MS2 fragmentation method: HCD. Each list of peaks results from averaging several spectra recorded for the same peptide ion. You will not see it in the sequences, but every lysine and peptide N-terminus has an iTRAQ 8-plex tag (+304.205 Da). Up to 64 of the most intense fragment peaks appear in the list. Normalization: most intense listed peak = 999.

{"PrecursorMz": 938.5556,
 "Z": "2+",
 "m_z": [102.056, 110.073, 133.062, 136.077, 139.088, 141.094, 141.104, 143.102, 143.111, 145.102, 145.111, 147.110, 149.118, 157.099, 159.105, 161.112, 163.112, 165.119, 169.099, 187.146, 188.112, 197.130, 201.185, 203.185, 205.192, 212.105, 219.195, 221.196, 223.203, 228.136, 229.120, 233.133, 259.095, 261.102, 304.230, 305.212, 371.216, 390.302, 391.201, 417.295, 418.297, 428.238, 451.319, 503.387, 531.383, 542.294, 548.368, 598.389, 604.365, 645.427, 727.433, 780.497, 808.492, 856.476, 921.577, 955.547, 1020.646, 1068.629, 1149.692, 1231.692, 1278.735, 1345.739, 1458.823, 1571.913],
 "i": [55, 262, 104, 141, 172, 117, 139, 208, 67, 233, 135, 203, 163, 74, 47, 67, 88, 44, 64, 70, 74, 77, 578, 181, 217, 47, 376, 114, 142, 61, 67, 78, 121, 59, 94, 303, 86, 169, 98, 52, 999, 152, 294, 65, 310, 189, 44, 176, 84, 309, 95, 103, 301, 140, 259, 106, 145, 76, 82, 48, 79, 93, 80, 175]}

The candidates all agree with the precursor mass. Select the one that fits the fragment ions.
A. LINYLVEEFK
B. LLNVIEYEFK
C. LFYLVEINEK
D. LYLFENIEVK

Answer: A
Matched fragment ions of the b and y series: 17 for A, 11 for B, 3 for C and 3 for D.

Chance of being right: 0.99
Ion assignments:
- 102.06: imm. E
- 136.08: imm. Y
- 228.14: internal IN
- 229.12: internal VE
- 259.10: internal EE
- 305.21: whole tag
- 390.30: a1
- 391.20: internal INY
- 418.30: b1
- 451.32: y1
- 503.39: a2
- 531.38: b2
- 598.39: y2
- 645.43: b3
- 727.43: y3
- 780.50: a4
- 808.49: b4
- 856.48: y4
- 921.58: b5
- 955.55: y5
- 1020.65: b6
- 1068.63: y6
- 1149.69: b7
- 1231.69: y7
- 1278.74: b8
- 1345.74: y8
- 1458.82: y9